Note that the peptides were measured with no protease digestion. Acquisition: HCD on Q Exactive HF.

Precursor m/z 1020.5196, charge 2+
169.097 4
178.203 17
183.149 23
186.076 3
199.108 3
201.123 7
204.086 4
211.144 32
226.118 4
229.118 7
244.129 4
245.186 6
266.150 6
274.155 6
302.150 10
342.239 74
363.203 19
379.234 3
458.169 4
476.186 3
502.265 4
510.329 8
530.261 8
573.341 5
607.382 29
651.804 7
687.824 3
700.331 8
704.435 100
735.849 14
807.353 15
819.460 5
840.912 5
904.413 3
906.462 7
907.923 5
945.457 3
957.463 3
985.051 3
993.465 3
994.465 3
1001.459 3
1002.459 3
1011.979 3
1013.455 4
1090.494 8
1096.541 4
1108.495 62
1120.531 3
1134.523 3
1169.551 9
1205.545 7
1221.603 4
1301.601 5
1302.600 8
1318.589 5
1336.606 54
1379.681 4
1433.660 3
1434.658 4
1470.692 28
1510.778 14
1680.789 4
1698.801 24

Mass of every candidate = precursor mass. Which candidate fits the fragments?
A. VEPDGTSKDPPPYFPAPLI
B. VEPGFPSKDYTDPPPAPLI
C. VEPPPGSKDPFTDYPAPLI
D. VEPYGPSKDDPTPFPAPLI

B: VEPGFPSKDYTDPPPAPLI.

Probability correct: 0.99
Ions assigned: {"y2": 245.186, "y3": 342.239, "y5": 510.329, "y6": 607.382, "y7": 704.435, "y8": 819.460, "y14": 1510.778, "y17^2+": 906.462, "b2": 229.118, "b5": 530.261, "b9": 957.463, "b10": 1120.531, "b12": 1336.606, "b13": 1433.660, "b16": 1698.801, "b12-18": 1318.589, "b16-18": 1680.789, "a2": 201.123, "a5": 502.265, "internal PA": 169.097, "internal PL-28": 183.149, "internal PL": 211.144, "internal KD": 244.129, "internal PPA": 266.150, "internal PGF": 302.150, "internal PPPA": 363.203, "internal PAPL": 379.234, "internal PPPAPL": 573.341, "b13 13C": 1434.658}